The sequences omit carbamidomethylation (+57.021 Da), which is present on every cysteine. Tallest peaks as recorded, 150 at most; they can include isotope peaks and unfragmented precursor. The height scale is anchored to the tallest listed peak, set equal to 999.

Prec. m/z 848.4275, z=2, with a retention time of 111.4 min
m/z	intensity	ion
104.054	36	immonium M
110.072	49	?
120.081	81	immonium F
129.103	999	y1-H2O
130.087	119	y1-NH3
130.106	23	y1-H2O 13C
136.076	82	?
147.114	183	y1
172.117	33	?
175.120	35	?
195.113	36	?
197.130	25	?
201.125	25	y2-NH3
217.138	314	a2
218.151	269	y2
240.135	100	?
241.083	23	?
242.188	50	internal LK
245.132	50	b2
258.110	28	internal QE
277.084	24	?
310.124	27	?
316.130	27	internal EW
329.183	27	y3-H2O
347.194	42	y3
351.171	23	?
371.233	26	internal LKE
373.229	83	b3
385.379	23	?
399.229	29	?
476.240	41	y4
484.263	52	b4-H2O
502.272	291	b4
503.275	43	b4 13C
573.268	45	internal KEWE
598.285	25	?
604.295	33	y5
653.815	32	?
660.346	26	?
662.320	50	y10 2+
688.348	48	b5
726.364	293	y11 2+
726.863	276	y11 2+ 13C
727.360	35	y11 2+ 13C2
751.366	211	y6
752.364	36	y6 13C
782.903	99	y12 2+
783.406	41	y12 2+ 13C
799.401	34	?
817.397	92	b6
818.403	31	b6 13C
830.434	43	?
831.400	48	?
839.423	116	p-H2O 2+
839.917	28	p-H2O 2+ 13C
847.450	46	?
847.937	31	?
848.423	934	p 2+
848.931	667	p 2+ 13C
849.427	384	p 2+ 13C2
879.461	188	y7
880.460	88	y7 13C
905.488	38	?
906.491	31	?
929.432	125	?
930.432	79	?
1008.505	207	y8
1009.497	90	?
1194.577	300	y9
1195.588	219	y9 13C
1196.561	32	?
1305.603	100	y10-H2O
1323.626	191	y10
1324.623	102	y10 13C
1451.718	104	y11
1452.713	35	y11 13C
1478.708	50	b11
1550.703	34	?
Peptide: MLKEWEKFQEEAK
Posterior probability: 99%
Molecular formula: C77H118N18O23S
Intensity explained: 86%
Protein match: Threonine--tRNA ligase 1, cytoplasmic (TARS1, P26639)
Organism: Homo sapiens
Measured neutral mass: 1694.840 Da
Residues the ladder does not order: none

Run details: Sample species: Homo sapiens. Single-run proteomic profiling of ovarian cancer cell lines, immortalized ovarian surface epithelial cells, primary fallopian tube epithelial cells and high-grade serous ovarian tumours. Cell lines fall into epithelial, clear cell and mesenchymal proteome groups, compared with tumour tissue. Experimental condition: material: cell line; strain: OVCA433. Proteins were digested with trypsin. Acquired with HCD fragmentation.